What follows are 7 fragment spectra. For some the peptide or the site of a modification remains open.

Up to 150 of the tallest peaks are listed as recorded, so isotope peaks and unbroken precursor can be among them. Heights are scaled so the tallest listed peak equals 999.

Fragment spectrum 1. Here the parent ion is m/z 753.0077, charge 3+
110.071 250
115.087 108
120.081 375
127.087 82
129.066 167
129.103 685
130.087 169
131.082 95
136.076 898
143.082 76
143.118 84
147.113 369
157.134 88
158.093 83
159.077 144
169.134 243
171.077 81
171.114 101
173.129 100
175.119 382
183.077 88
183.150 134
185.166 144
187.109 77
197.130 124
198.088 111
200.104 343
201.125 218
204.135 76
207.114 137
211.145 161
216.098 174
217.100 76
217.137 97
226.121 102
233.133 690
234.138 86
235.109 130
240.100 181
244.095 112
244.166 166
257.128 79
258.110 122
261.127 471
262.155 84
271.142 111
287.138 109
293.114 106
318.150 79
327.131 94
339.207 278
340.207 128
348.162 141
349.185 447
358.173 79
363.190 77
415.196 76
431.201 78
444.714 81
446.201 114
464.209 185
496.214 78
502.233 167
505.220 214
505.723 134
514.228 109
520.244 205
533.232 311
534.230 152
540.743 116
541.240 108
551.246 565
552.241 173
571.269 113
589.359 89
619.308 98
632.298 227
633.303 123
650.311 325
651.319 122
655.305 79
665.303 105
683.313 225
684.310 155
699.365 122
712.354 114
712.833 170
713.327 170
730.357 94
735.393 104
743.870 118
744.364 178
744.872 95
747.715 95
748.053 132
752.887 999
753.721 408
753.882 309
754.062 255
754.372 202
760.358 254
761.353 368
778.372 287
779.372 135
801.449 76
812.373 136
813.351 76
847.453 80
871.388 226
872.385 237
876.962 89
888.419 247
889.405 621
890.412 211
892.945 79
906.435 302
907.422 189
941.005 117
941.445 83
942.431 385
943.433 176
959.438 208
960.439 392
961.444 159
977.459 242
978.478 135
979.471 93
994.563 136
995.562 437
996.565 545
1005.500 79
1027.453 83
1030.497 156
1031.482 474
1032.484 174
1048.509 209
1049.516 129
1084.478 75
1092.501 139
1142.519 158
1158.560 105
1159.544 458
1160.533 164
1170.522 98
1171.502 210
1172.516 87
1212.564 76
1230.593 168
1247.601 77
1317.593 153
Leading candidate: no reliable match

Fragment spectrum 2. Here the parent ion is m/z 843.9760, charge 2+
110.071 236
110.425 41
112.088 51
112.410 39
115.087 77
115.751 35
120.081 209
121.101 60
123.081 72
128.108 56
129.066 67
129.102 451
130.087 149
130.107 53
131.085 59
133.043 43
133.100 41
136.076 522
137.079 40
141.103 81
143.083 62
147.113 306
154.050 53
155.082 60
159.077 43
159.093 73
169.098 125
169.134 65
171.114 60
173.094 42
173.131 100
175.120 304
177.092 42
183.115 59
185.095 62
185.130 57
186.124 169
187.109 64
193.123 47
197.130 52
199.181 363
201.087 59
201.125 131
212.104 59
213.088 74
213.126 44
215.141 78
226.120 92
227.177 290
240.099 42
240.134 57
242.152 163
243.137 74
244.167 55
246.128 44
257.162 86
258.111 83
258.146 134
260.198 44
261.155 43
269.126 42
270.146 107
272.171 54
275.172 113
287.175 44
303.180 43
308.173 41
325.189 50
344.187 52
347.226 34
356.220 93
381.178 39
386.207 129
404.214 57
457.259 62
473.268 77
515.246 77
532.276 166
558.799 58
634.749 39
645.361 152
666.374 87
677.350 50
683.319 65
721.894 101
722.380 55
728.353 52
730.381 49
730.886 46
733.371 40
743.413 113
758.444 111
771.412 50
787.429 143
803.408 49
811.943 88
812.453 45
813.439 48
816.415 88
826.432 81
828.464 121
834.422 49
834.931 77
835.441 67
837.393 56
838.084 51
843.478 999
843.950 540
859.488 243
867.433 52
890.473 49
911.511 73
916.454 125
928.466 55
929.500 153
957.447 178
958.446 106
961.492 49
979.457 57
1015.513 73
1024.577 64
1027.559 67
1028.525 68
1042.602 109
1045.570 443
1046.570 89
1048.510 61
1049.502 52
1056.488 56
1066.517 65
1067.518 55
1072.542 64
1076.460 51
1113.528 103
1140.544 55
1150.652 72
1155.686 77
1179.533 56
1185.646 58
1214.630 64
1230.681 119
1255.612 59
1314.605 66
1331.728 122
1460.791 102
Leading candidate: LLETK[Carbamidomethyl]WTLLQEQK [0.90]
Formula: C77H127N19O23 | Precursor error: +1.3 ppm | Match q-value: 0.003 | Protein's organism: Homo sapiens
Fragment annotation: 129.102 = y1-H2O | 130.087 = y1-NH3 | 130.107 = y1-H2O iso1 | 147.113 = y1 | 159.093 = immonium W | 197.130 = int(TL-H2O) | 199.181 = a2 | 215.141 = int(TL) | 227.177 = b2 | 240.099 = int(QE-H2O) | 242.152 = int(LQ) | 257.162 = y2-H2O | 258.111 = int(QE) | 258.146 = y2-NH3 | 275.172 = y2 | 287.175 = int(TK[Carbamidomethyl]) | 356.220 = b3 | 386.207 = y3-H2O | 404.214 = y3 | 457.259 = b4 | 515.246 = y4-NH3 | 532.276 = y4 | 645.361 = y5 | 666.374 = y10++ | 721.894 = y11-H2O++ | 722.380 = y11-NH3++ | 758.444 = y6 | 787.429 = y12++ | 828.464 = b6 | 859.488 = y7 | 911.511 = b7-H2O | 929.500 = b7 | 1024.577 = b8-H2O | 1027.559 = y8-H2O | 1042.602 = b8 | 1045.570 = y8 | 1046.570 = y8 iso1 | 1155.686 = b9 | 1230.681 = y9 | 1331.728 = y10 | 1460.791 = y11

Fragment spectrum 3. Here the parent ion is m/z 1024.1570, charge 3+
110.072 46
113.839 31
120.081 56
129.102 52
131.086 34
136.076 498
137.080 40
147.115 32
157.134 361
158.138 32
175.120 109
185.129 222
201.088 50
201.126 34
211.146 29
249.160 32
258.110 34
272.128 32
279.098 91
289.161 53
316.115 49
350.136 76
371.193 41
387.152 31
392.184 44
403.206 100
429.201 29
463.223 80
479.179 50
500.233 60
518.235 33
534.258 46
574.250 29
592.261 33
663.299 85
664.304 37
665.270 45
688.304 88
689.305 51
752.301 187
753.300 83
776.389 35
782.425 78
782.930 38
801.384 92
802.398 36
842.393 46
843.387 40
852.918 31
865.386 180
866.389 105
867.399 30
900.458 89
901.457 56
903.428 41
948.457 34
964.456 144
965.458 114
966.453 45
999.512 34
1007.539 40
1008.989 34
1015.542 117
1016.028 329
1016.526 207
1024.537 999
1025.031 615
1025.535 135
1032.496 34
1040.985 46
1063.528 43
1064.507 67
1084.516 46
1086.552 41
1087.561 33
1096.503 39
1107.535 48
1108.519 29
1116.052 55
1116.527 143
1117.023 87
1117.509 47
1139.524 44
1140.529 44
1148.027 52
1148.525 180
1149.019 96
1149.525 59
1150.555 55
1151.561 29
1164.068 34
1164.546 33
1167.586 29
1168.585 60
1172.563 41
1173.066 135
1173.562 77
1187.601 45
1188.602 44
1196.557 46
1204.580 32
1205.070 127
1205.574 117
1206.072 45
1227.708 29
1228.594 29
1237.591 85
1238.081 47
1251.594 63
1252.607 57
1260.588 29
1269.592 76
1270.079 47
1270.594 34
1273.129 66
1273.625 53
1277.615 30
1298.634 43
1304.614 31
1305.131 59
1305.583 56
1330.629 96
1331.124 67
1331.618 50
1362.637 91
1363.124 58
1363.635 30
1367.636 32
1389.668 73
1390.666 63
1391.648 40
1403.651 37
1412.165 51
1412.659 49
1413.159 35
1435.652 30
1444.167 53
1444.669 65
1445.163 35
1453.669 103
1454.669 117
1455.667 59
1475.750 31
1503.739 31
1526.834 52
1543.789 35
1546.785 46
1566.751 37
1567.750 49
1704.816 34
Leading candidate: [Delta:H(2)C(2)]-HLNEEELGQLQTQASDTSVVLSM[Oxidation]DNNR [0.65]; else other [0.35]
Fragment annotation: 110.072 = immonium H | 175.120 = y1 | 289.161 = y2 | 403.206 = y3 | 518.235 = y4 | 665.270 = y5 | 688.304 = y6-CH4SO | 689.305 = y6-CH4SO iso1 | 752.301 = y6 | 753.300 = y6 iso1 | 801.384 = y7-CH4SO | 852.918 = b15++ | 865.386 = y7 | 866.389 = y7 iso1 | 867.399 = y7 iso2 | 900.458 = y8-CH4SO | 901.457 = y8-CH4SO iso1 | 948.457 = b8 | 964.456 = y8 | 965.458 = y8 iso1 | 966.453 = y8 iso2 | 1063.528 = y9 | 1086.552 = y10-CH4SO | 1087.561 = y10-CH4SO iso1 | 1150.555 = y10 | 1151.561 = y10 iso1 | 1172.563 = b10-NH3 | 1187.601 = y11-CH4SO | 1188.602 = y11-CH4SO iso1 | 1251.594 = y11 | 1252.607 = y11 iso1 | 1389.668 = y13-CH4SO | 1390.666 = y13-CH4SO iso1 | 1391.648 = b25++ | 1435.652 = y13-H2O | 1453.669 = y13 | 1454.669 = y13 iso1 | 1455.667 = y13 iso2 | 1704.816 = b15

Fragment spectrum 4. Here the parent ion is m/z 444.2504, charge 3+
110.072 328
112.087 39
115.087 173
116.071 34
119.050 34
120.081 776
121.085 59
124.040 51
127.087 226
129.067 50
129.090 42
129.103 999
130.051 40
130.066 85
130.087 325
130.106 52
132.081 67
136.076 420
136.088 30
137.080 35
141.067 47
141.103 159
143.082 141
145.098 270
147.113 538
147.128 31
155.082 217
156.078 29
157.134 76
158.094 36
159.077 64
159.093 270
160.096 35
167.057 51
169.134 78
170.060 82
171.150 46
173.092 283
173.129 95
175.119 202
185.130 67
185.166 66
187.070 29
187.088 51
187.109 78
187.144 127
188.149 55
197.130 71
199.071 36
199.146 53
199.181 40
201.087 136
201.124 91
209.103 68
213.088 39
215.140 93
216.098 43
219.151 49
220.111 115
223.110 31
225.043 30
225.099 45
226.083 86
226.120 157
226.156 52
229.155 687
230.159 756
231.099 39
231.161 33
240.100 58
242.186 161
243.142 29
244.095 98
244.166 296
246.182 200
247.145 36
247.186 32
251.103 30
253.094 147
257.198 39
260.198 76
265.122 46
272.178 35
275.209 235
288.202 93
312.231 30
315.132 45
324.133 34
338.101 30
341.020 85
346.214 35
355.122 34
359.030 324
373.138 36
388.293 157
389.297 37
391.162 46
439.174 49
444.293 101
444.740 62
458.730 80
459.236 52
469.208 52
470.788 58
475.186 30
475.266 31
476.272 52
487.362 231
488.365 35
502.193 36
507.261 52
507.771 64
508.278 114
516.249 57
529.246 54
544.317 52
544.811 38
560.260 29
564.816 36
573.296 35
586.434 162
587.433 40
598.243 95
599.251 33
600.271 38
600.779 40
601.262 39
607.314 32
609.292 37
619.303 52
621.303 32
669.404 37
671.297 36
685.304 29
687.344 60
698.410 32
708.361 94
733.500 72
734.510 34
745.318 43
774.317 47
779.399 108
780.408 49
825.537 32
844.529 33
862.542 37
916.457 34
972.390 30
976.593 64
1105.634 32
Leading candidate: TAAE[Dehydrated]NEFVVLKK [0.55]; else T[Dehydrated]AAENEFVVLKK [0.25]; else other [0.20]
Fragment annotation under the best match: 120.081 = immonium F | 121.085 = immonium F iso1 | 129.103 = y1-H2O | 130.087 = y1-NH3 | 145.098 = a2 | 147.113 = y1 | 155.082 = b2-H2O | 173.092 = b2 | 226.120 = b3-H2O | 257.198 = y2-H2O | 275.209 = y2 | 312.231 = int(VVL) | 346.214 = int(FVV) | 388.293 = y3 | 389.297 = y3 iso1 | 391.162 = int(NEF) | 469.208 = b5 | 487.362 = y4 | 488.365 = y4 iso1 | 502.193 = int(E[Dehydrated]NEF) | 544.317 = y9++ | 586.434 = y5 | 587.433 = y5 iso1 | 598.243 = b6 | 599.251 = b6 iso1 | 733.500 = y6 | 734.510 = y6 iso1 | 745.318 = b7 | 844.529 = y7-H2O | 862.542 = y7 | 976.593 = y8

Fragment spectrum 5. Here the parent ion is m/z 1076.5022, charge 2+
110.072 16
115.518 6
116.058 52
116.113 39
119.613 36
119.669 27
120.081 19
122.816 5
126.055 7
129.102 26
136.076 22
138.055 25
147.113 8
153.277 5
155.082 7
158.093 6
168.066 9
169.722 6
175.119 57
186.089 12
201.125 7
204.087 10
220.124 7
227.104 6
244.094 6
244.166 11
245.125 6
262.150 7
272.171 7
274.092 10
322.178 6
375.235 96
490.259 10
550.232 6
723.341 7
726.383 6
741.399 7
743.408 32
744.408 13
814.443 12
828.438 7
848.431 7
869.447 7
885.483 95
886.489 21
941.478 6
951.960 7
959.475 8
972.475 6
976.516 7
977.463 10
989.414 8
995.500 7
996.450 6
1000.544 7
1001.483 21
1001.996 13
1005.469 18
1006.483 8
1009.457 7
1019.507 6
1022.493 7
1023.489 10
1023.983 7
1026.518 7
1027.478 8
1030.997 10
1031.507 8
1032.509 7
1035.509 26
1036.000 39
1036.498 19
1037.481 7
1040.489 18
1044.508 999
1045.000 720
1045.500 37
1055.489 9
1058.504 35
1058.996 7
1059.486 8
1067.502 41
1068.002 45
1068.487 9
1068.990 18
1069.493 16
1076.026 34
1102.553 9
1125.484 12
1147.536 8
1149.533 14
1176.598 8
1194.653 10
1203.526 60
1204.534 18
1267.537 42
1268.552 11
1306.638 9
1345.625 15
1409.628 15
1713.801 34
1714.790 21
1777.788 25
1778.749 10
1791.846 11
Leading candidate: GQVGGEINVEM[Oxidation]DAAPGVDLSR, carrying a sodium ion in place of a proton (+21.982 Da) at an undetermined site [0.40]; else other [0.60]
Fragment annotation: 158.093 = a2 | 175.119 = y1 | 186.089 = b2 | 245.125 = y2-NH3 | 262.150 = y2 | 375.235 = y3 | 490.259 = y4 | 550.232 = b6 | 726.383 = y7-NH3 | 743.408 = y7 | 744.408 = y7 iso1 | 814.443 = y8 | 885.483 = y9 | 886.489 = y9 iso1 | 1005.469 = b10 | 1044.508 = prec-CH4SO++ | 1067.502 = prec-H2O++ | 1068.002 = prec-H2O++ iso1 | 1147.536 = y11 | 1203.526 = b12-CH4SO | 1204.534 = b12-CH4SO iso1 | 1267.537 = b12 | 1409.628 = b14 | 1777.788 = b18

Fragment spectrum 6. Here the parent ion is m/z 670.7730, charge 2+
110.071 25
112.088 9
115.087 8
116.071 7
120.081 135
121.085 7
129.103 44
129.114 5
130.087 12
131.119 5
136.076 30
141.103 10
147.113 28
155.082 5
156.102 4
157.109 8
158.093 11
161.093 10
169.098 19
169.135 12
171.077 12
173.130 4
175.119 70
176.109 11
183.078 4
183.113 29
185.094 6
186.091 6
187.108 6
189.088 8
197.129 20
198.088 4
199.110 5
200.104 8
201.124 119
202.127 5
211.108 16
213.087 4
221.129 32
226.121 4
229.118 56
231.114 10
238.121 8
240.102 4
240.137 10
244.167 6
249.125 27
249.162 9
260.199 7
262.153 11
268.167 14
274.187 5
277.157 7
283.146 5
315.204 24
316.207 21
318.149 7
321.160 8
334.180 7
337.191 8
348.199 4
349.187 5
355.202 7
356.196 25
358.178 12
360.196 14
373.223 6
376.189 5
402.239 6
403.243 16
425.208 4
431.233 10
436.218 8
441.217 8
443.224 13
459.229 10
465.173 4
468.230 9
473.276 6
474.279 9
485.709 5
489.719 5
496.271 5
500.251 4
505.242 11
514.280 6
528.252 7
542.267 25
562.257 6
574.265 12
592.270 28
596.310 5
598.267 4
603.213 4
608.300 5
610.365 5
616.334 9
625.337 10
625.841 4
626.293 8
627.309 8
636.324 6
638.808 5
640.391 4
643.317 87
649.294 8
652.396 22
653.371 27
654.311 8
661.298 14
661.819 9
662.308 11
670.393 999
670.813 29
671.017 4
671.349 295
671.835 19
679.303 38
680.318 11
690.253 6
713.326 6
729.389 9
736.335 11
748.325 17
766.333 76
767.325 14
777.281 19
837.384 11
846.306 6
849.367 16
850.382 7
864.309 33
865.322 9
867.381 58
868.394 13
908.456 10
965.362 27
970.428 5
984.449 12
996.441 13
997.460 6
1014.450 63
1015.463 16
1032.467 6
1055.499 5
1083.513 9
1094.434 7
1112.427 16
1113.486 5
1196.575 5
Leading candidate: EVFTSSSS[Phospho]SSSR [0.70]; else EVFTSSS[Phospho]SSSSR [0.15]; else EVFTSSSSS[Phospho]SSR [0.05]; else EVFTSSSSSS[Phospho]SR [0.05]
Protein's organism: Homo sapiens
Fragment annotation under the best match: 112.088 = immonium R-NH3 | 120.081 = immonium F | 121.085 = immonium F iso1 | 129.114 = immonium R | 157.109 = y1-H2O | 158.093 = y1-NH3 | 161.093 = int(TS-CO) | 171.077 = int(TS-H2O) | 175.119 = y1 | 189.088 = int(TS) | 201.124 = a2 | 202.127 = a2 iso1 | 211.108 = b2-H2O | 221.129 = int(FT-CO) | 229.118 = b2 | 231.114 = int(FT-H2O) | 249.125 = int(FT) | 262.153 = y2 | 348.199 = a3 | 349.187 = y3 | 358.178 = b3-H2O | 376.189 = b3 | 436.218 = y4 | 459.229 = b4-H2O | 505.242 = y5-H3PO4 | 592.270 = y6-H3PO4 | 603.213 = y5 | 679.303 = y7-H3PO4 | 690.253 = y6 | 766.333 = y8-H3PO4 | 777.281 = y7 | 846.306 = y8-H2O | 864.309 = y8 | 867.381 = y9-H3PO4 | 965.362 = y9 | 1014.450 = y10-H3PO4 | 1094.434 = y10-H2O | 1112.427 = y10

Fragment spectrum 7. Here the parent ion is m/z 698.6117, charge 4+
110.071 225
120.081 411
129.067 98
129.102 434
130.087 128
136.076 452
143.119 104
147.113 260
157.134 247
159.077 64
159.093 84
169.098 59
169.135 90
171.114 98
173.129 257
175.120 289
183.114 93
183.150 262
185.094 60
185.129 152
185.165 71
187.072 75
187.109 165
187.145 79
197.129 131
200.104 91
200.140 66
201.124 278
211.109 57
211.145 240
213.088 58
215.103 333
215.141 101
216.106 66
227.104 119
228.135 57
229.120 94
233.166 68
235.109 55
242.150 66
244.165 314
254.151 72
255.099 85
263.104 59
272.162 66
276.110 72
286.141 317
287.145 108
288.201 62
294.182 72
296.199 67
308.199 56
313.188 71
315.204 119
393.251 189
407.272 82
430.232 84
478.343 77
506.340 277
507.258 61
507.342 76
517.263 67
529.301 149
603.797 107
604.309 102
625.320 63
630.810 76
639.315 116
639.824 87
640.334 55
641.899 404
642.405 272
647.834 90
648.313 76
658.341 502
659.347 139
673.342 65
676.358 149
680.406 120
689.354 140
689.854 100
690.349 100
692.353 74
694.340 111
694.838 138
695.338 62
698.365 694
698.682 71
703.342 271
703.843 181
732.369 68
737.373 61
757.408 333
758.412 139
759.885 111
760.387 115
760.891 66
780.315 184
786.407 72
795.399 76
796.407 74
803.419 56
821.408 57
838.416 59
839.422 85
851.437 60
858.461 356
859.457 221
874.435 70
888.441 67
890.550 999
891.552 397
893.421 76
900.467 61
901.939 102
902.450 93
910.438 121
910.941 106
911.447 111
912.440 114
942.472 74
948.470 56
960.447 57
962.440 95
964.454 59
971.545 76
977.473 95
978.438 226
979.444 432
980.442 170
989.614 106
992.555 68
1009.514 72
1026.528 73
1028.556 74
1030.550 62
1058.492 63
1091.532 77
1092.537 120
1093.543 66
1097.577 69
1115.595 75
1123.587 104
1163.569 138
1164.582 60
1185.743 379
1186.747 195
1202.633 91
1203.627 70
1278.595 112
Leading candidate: [Acetyl]-NHEEEVKGLQAQIASSGLTVEVDAPK [0.80]; else other [0.20]
Fragment annotation: 110.071 = immonium H | 129.067 = a1 | 129.102 = y1-H2O | 130.087 = y1-NH3 | 147.113 = y1 | 244.165 = y2 | 254.151 = int(IAS-H2O) | 272.162 = int(IAS) | 276.110 = b2-H2O | 286.141 = int(VDA) | 287.145 = int(VDA) iso1 | 313.188 = int(LQA) | 315.204 = y3 | 430.232 = y4 | 529.301 = y5 | 603.797 = b10++ | 630.810 = b11-NH3++ | 639.315 = b11++ | 640.334 = y6-H2O | 658.341 = y6 | 659.347 = y6 iso1 | 694.340 = b12-H2O++ | 694.838 = b12-NH3++ | 695.338 = b12-NH3++ iso1 | 703.342 = b12++ | 703.843 = b12++ iso1 | 757.408 = y7 | 758.412 = y7 iso1 | 759.885 = b13++ | 760.387 = b13++ iso1 | 760.891 = b13++ iso2 | 780.315 = b6 | 786.407 = b14-H2O++ | 795.399 = b14++ | 858.461 = y8 | 859.457 = y8 iso1 | 901.939 = b17-H2O++ | 971.545 = y9 | 1009.514 = b19-NH3++ | 1028.556 = y10 | 1097.577 = y11-H2O | 1115.595 = y11 | 1202.633 = y12 | 1203.627 = y12 iso1

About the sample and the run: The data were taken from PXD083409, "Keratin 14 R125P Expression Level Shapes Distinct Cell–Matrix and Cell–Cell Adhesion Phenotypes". This sample is of Homo sapiens origin. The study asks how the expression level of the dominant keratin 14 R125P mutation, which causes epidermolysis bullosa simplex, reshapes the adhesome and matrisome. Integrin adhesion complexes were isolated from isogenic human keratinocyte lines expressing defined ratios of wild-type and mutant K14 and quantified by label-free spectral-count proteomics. Experimental condition: material: integrin adhesion complexes from keratinocytes; time: 72 h culture; extract: DTBP-crosslinked integrin adhesion complex isolation, in-gel trypsin digestion. Enzymatic digestion was performed using trypsin. Spectrometer: Q Exactive HF.